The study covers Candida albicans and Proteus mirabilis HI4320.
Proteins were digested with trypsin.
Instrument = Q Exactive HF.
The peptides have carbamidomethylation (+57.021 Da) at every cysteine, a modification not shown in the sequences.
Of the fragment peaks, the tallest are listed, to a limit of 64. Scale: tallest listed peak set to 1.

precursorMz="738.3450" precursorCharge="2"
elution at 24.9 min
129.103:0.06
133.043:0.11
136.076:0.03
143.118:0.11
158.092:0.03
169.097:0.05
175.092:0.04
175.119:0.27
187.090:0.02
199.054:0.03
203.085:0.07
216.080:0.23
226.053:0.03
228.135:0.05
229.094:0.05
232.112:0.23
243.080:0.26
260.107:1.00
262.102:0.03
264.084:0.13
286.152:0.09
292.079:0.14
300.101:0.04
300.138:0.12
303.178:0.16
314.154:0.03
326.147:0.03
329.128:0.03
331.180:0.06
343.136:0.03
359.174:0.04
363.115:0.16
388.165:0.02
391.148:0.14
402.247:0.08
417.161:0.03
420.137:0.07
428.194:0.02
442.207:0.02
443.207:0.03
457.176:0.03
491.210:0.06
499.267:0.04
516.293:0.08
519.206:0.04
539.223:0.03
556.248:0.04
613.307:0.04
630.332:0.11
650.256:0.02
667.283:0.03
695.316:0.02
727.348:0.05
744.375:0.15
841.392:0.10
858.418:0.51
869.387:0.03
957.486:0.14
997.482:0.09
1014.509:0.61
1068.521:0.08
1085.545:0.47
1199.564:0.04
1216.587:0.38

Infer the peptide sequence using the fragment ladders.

From precursor m/z 738.3450 and charge 2+, the neutral mass comes to 1474.675 Da.

Starting from water plus a proton (19.018), the y series reads from the C-terminus:
y1 175.119: +156.101 = R
y2 303.178: +128.059 = Q
y3 402.247: +99.069 = V
y4 516.293: +114.046 = N
y5 630.332: +114.039 = N
y6 744.375: +114.043 = N
y7 858.418: +114.043 = N
y8 957.486: +99.068 = V
y9 1014.509: +57.023 = G
y10 1085.545: +71.036 = A
y11 1216.587: +131.042 = M
From the last y ion to the intact peptide (MH+): 259.10 = tentatively C(+57.02) + V, or M + Q, order unknown

With a proton (1.007) as the starting point, the b ladder from the N-terminus reads:
b2 260.107: +259.100 = tentatively C(+57.02) + V, or M + Q, order unknown
b3 391.148: +131.041 = M
b ion 519.206: +128.058 = tentatively Q, or A + G, order unknown

Sequence with mass gaps: [gap 259.100]MAGVNNNNVQR.

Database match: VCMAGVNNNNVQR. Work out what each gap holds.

Gap 259.100 -> VC(cam) (259.099)
Peptide mass: 1474.677 Da (calculated).

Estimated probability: 0.99
Identified fragments: 175.119: y1 +R, 303.178: y2 +Q, 402.247: y3 +V, 516.293: y4 +N, 630.332: y5 +N, 744.375: y6 +N, 858.418: y7 +N, 957.486: y8 +V, 1014.509: y9 +G, 1085.545: y10 +A, 1216.587: y11 +M, 260.107: b2 +VC, 391.148: b3 +M, 519.206: b5 +AG, 158.092: y1-NH3, 286.152: y2-NH3, 499.267: y4-NH3, 613.307: y5-NH3, 727.348: y6-NH3, 841.392: y7-NH3, 997.482: y9-NH3, 1068.521: y10-NH3, 1199.564: y11-NH3, 232.112: a2, 491.210: a5, 175.092: internal MA-CO, 203.085: internal MA, 228.135: internal VQ, 229.094: internal NN, 264.084: internal CM-CO, 292.079: internal CM, 343.136: internal NNN, 359.174: internal MAGV, 363.115: internal CMA, 420.137: internal CMAG, 442.207: internal VNNN, 457.176: internal NNNN, 133.043: immonium C(cam)